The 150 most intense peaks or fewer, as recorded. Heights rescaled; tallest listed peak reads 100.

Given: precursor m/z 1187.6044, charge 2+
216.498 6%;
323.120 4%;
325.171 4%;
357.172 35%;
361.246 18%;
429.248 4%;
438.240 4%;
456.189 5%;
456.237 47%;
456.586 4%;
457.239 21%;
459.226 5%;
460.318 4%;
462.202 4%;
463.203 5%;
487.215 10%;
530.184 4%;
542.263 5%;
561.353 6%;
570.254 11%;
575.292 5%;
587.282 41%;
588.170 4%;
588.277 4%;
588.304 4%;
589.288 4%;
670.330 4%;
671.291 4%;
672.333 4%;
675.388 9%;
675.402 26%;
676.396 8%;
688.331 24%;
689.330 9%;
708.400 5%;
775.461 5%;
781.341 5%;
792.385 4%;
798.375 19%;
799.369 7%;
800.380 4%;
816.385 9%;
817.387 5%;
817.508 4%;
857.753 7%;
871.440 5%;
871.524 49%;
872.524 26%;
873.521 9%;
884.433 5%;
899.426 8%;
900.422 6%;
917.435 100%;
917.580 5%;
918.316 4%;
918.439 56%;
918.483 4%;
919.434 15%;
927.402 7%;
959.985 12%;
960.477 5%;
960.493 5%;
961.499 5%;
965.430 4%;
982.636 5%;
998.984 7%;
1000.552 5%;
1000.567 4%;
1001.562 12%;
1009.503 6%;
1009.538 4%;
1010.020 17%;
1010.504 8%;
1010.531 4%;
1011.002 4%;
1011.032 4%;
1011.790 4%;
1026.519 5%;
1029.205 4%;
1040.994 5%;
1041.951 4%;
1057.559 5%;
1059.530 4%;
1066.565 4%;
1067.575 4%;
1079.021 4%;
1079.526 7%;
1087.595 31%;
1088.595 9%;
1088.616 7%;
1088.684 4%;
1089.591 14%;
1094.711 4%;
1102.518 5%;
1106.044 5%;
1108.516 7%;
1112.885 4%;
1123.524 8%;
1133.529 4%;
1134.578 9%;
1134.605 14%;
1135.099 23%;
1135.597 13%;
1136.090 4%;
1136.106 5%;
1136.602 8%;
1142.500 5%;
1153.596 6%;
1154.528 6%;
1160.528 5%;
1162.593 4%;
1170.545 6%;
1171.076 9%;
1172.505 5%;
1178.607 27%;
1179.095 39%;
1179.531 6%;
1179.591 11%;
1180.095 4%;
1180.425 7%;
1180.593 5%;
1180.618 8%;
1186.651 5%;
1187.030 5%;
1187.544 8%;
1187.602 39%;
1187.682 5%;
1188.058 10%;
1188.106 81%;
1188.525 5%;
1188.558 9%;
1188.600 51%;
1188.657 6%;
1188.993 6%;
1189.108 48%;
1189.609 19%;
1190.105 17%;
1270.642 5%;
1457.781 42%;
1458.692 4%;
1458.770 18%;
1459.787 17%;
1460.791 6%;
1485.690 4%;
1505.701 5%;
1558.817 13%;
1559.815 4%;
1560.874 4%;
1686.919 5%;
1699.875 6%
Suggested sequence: (+57.02)-ADIVMTQTP(+15.99)ASVSEPVGGTVTIK (40%)
Annotation: {"357.172": "b3", "361.246": "y3", "438.240": "b4-H2O", "456.237": "b4", "457.239": "b4 13C", "459.226": "internal-DIVM", "460.318": "y4", "462.202": "internal-MTQT", "561.353": "y5", "587.282": "b5", "670.330": "b6-H2O", "675.402": "y7", "688.331": "b6", "689.330": "b6 13C", "798.375": "b7-H2O", "816.385": "b7", "817.387": "b7 13C", "871.524": "y9", "872.524": "y9 13C", "873.521": "y9 13C2", "899.426": "b8-H2O", "900.422": "b8-H2O 13C", "917.435": "b8", "918.439": "b8 13C", "919.434": "b8 13C2", "959.985": "y19++", "960.493": "y19++ 13C", "1000.567": "y10", "1009.538": "y20++", "1057.559": "y21-NH3++", "1087.595": "y11", "1088.595": "y11 13C", "1170.545": "b11-H2O", "1178.607": "p-H2O++", "1187.602": "p++", "1188.106": "p++ 13C", "1188.600": "p++ 13C2", "1189.108": "p++ 13C3", "1457.781": "y15", "1485.690": "b14-H2O", "1558.817": "y16", "1559.815": "y16 13C", "1686.919": "y17"}

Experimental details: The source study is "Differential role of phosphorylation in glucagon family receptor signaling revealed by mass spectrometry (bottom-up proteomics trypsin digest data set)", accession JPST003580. Organism: Homo sapiens. Sample conditions: strain: FreeStyle 293-F; material: cells; treatment: vehicle (DMSO); time: 10 min. Proteins were proteolysed with trypsin.